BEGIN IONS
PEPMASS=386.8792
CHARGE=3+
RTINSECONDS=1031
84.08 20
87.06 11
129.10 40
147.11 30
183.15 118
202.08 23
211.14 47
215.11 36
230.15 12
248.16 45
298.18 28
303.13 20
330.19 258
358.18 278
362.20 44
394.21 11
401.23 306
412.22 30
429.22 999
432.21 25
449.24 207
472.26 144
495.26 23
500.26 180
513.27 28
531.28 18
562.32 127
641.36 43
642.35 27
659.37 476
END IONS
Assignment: RSNAAPLSNTK (prob. 99%)
Modified residues: none
Elemental formula: C47H83N17O17
Mass error: +0.4 ppm
Bonds covered: 8 of 10
Source protein: PHD finger protein 3 (PHF3, Q92576)
Species: Homo sapiens
Observed mass: 1157.616 Da
Residues whose order the peaks leave open: R1-N3
Fragment ions:
m/z 84.08: imm K-NH3
m/z 87.06: imm N
m/z 129.10: y1-H2O
m/z 147.11: y1
m/z 183.15: int PL-CO
m/z 202.08: int SN
m/z 211.14: int PL
m/z 215.11: b4²⁺
m/z 230.15: y2-H2O
m/z 248.16: y2
m/z 298.18: int PLS
m/z 303.13: int SNT
m/z 330.19: y6²⁺
m/z 358.18: b3
m/z 362.20: y3
m/z 401.23: y8²⁺
m/z 412.22: int PLSN
m/z 429.22: b4
m/z 432.21: y4-NH3
m/z 449.24: y4
m/z 472.26: a5
m/z 500.26: b5
m/z 513.27: int PLSNT
m/z 562.32: y5
m/z 641.36: y6-H2O
m/z 642.35: y6-NH3
m/z 659.37: y6

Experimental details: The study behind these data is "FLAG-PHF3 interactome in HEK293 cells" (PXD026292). The sample was taken from Homo sapiens. Anti-FLAG M2 immunoprecipitation from transfected HEK293T lysates, glycine elution, reduction/alkylation, trypsin digest, C18 StageTip desalting; nanoLC (PepMap C18, 120 min gradient) on Q Exactive, data-dependent top-12 MS/MS. The sample: strain: HEK293T; material: cells (anti-FLAG immunoprecipitate); time: 48 h after transfection. Digestion enzyme: trypsin. Acquisition details: instrument Q Exactive, fragmentation HCD.